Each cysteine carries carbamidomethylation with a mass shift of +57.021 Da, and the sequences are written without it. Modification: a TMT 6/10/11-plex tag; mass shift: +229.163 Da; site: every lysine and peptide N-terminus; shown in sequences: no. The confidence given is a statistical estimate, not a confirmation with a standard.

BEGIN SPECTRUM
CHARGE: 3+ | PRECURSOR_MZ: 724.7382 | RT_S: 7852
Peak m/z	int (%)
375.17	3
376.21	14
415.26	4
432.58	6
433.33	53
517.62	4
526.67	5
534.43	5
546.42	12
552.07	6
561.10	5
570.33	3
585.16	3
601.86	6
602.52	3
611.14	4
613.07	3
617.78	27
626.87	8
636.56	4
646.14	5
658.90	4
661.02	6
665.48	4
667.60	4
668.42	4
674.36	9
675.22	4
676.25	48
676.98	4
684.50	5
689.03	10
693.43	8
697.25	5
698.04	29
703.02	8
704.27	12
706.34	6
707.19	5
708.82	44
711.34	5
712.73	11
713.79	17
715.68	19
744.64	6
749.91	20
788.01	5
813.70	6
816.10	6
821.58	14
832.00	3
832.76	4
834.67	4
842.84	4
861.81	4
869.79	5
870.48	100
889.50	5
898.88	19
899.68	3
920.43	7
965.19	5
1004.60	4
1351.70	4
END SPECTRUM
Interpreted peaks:
376.21,y_1 +K
433.33,y_2 +G
546.42,y_3 +L
674.36,y_4 +Q
821.58,y_5 +F
920.43,y_6 +V
661.02,y_10(2+)
711.34,y_11(2+) +T
570.33,b_9(2+)
626.87,b_10(2+) +L
1351.70,b_11 +V
676.25,b_11(2+)
749.91,b_12(2+) +F
870.48,b_14(2+) +QL
898.88,b_15(2+) +G
415.26,y_2-18
617.78,b_10-18(2+)
675.22,y_4 isotope
Sequences that fit:
- STAM[Oxidation]DTLSSLVFQLGK (confident, 99%)
Modifications: oxidation on M4
Formula: C90[13C]8H164N20[15N]2O30S
Explained intensity: 52%
Bond coverage: 9 of 15
Protein match: Serine/threonine-protein kinase mTOR (Mtor, Q9JLN9)
Location: 1171-1186
Measured neutral mass: 2171.193 Da
Residues whose order the peaks leave open: S1-D5, L7-S9

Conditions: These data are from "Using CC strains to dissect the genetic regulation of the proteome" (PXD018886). The sample originates from Mus musculus. The proteins had been digested by trypsin. Recorded with CID fragmentation (instrument: Orbitrap Fusion Lumos). Low-resolution MS/MS; allow 0.5 m/z on fragment masses.